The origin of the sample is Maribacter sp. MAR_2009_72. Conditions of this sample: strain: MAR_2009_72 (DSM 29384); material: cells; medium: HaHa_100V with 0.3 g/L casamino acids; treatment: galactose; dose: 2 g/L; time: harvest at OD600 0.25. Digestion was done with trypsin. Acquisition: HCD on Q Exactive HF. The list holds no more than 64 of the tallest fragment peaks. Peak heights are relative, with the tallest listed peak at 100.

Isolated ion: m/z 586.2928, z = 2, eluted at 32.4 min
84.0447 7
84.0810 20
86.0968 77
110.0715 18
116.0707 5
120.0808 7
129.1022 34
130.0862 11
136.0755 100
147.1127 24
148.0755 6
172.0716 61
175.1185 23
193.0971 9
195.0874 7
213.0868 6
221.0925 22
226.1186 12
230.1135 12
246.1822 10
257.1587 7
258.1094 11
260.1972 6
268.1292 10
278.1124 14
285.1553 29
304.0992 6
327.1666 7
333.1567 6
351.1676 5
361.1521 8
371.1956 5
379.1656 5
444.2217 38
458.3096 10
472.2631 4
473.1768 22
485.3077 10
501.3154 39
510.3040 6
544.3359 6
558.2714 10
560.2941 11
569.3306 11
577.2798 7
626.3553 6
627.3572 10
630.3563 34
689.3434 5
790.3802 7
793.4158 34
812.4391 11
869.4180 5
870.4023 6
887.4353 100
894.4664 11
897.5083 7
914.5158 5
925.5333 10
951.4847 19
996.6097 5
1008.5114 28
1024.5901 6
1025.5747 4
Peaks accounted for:
Imm-Y: 136.08
Imm-L/I: 86.10
y5: 501.32
y6: 630.36
y7: 793.42
y10: 1008.51
y1: 175.12
b2: 221.09
y9: 951.48
b3: 278.11
y8: 894.47
a2: 193.10
b4-H2O: 361.15
prec-H2O^2+: 577.28
Imm-E-H2O: 84.04
y2-NH3: 257.16
b4: 379.17
a4: 351.17
Top hit: YGGTYEGGIVR (near certain)
Chemical formula: C52H78N14O17
Theoretical neutral mass: 1170.5669 Da
Precursor mass error: +3.5 ppm
Backbone bonds with an ion: 7 of 10
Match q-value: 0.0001
Order not fixed by the main ion series: G7-V10